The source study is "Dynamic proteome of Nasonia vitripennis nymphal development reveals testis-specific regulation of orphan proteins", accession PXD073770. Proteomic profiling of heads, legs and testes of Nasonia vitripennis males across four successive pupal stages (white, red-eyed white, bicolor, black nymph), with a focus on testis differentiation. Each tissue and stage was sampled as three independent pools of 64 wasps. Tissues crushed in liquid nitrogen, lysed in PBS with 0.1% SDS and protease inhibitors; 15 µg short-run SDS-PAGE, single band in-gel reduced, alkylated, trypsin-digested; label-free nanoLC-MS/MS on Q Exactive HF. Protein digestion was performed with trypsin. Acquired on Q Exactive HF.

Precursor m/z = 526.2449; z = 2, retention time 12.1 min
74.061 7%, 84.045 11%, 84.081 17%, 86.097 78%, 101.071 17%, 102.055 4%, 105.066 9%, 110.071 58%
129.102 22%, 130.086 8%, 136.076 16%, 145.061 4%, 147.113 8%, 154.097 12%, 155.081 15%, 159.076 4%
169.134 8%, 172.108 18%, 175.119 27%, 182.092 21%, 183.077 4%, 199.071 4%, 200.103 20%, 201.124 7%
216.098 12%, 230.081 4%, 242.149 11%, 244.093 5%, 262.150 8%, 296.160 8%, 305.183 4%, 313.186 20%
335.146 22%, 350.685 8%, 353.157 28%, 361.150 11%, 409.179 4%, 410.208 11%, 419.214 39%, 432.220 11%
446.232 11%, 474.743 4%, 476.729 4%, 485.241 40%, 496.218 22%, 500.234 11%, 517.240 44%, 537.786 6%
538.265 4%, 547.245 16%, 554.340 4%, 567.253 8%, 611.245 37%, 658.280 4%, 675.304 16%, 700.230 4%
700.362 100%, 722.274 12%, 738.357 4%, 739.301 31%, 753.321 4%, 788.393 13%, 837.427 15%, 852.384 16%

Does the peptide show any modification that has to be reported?
Yes. Modification(s): oxidation on M7.

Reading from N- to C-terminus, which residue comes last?
Arginine (R).

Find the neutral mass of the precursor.
In daltons, 1050.475, from (m/z − 1.00728) × 2.

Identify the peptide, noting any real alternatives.
QALQDSM(ox)SR 99%

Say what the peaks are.
imm Q-17: 84.045
imm L/I: 86.097
a(1): 101.071
a(2): 172.108
y(1): 175.119
b(2)-18: 182.092
b(2)-17: 183.077
b(2): 200.103
y(2): 262.150
b(3)-17: 296.160
b(3): 313.186
y(6)-18^2+: 361.150
y(4)-64: 432.220
y(4): 496.218
prec-18^2+: 517.240
b(5)-18: 538.265
y(5)-64: 547.245
y(5): 611.245
y(6)-64: 675.304
y(6)-17: 722.274
y(6): 739.301
y(7)-64: 788.393
y(7): 852.384

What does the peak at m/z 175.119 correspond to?
The peak at m/z 175.119 is y(1): the last residue (R), charge 1+.